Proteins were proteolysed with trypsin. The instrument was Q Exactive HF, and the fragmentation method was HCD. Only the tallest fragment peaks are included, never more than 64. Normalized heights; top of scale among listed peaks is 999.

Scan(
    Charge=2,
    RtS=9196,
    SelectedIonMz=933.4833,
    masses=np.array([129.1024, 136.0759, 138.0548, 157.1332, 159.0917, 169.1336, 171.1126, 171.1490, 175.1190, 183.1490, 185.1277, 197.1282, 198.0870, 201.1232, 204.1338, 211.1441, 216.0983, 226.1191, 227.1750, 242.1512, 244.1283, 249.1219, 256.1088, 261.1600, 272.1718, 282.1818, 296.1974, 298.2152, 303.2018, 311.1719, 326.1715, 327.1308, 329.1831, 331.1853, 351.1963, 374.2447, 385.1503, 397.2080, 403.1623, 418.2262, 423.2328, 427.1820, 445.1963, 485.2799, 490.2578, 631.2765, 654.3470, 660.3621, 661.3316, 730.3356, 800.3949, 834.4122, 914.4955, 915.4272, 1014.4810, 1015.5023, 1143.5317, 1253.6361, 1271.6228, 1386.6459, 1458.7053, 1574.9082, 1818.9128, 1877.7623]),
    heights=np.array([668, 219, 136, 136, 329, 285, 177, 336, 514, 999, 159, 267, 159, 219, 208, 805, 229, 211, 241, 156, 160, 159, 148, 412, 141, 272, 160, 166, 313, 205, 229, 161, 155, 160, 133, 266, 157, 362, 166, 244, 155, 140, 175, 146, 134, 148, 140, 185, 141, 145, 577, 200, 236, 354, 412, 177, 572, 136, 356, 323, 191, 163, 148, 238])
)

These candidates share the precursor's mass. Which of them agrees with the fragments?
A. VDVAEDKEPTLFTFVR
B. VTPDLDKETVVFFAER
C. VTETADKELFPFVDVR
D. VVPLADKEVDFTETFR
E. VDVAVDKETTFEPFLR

D fits best. Compare the matched b and y ions: 1 for A, 2 for B, 2 for C, 10 for D and 1 for E.

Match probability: 99%
Explained peaks:
| m/z | ion |
|---|---|
| 171.15 | a2 |
| 175.12 | y1 |
| 282.18 | int PLA |
| 296.20 | b3 |
| 397.21 | int PLAD |
| 418.23 | b8-NH3++ |
| 423.23 | y3 |
| 654.35 | int PLADKE |
| 800.39 | y6 |
| 834.41 | y14++ |
| 915.43 | y7 |
| 1014.48 | y8 |
| 1143.53 | y9 |
| 1253.64 | y10-H2O |
| 1271.62 | y10 |
| 1386.65 | y11 |